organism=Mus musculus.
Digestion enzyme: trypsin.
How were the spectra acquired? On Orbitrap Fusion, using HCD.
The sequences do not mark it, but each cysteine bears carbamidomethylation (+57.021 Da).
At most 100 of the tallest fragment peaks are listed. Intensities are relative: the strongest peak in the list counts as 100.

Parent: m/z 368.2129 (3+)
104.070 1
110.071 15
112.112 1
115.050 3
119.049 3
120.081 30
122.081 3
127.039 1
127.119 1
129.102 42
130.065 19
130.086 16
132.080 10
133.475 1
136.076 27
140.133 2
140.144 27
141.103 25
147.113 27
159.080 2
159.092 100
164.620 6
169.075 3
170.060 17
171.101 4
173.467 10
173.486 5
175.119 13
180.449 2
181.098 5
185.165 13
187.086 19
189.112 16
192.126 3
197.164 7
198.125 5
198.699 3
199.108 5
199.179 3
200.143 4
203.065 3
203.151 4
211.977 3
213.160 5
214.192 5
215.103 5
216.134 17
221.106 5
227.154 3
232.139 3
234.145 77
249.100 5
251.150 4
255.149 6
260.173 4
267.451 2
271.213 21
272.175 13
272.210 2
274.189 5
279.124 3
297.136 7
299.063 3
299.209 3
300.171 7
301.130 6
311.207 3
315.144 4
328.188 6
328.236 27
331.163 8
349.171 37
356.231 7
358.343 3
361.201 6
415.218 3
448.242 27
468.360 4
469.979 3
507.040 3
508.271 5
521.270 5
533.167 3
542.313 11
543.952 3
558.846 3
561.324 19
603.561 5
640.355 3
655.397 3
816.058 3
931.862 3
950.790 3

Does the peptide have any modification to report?
Yes, as follows: a diglycine remnant of ubiquitin on K1.

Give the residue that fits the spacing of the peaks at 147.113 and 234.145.
That is a gap of 87.032, so it matches serine (S) (residue mass 87.032).

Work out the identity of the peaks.
y1 (147.11), y2 (234.15), y3 (349.17), y4 (448.24), y5 (561.32), b2 (356.23), b3 (542.31), b4 (655.40), y1-H2O (129.10), y1-NH3 (130.09), y2-H2O (216.13), y3-H2O (331.16), a2 (328.24), int LV-CO (185.17), int DS (203.07), int LV (213.16), int VD (215.10), int IW-CO (272.18), int IW (300.17), int LVD (328.19), int LVDS (415.22), W immonium (159.09)

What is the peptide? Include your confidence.
K(gg)IWLVDSK
Confidence in the match: almost certain

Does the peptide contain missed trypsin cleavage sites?
None present.

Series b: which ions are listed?
b2, b3 and b4.

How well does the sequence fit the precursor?
Error in ppm: -1.2 (calculated m/z 368.2134).